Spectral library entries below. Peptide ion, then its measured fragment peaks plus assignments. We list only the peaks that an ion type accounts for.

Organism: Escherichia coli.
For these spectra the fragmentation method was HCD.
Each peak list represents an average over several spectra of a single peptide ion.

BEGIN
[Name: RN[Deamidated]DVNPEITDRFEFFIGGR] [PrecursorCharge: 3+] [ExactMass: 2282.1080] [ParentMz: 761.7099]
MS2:
157.108 (4) "y1-H2O+"
158.092 (6) "y1-NH3+"
175.119 (27) "y1+"
187.144 (6) "internal IT-CO"
197.128 (4) "internal IT-H2O"
212.103 (5) "internal NP"
215.139 (5) "internal IT"
227.102 (4) "internal PE"
228.134 (5) "internal IGG"
255.109 (5) "b2-NH3+"
272.135 (100) "b2+"
289.161 (6) "y3+"
292.129 (7) "b5-NH3++"
387.161 (15) "b3+"
549.316 (4) "y5+"
564.801 (37) "y9++"
600.273 (12) "b5+"
656.317 (5) "b11++"
696.383 (12) "y6+"
729.380 (21) "y12++"
755.708 (13) "p-H2O+++"
756.037 (43) "p-NH3+++"
794.373 (9) "b13++"
825.417 (7) "y7+"
826.368 (15) "b7+"
842.433 (8) "y14++"
867.909 (4) "b14++"
899.453 (4) "y15++"
939.462 (4) "b8+"
941.442 (10) "b15++"
948.984 (24) "y16++"
972.492 (10) "y8+"
997.987 (9) "b16++"
1006.498 (84) "y17++"
1026.502 (3) "b17++"
1055.008 (9) "b18++"
1064.014 (12) "y18++"
1155.528 (12) "b10+"
1226.600 (3) "y10-NH3+"
1327.643 (5) "y11-NH3+"
END
Chance of being right: 99%

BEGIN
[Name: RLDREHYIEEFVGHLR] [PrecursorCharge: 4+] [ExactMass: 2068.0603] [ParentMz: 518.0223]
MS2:
175.120 (28) "y1+"
195.089 (9) "internal GH"
213.136 (14) "y3++"
241.647 (13) "y4++"
288.204 (20) "y2+"
291.181 (8) "y5++"
308.172 (5) "internal GHL"
385.222 (7) "b3+"
404.216 (12) "b6++"
404.878 (7) "b9+++"
425.264 (13) "y3+"
447.892 (7) "b10+++"
465.259 (6) "y4-NH3+"
482.286 (100) "y4+"
485.749 (19) "b7++"
542.292 (12) "b8++"
581.355 (31) "y5+"
598.302 (6) "b9-NH3++"
606.812 (34) "b9++"
662.331 (5) "b10-H2O++"
662.824 (8) "b10-NH3++"
671.334 (96) "b10++"
728.423 (12) "y6+"
744.869 (35) "b11++"
END
Chance of being right: 99%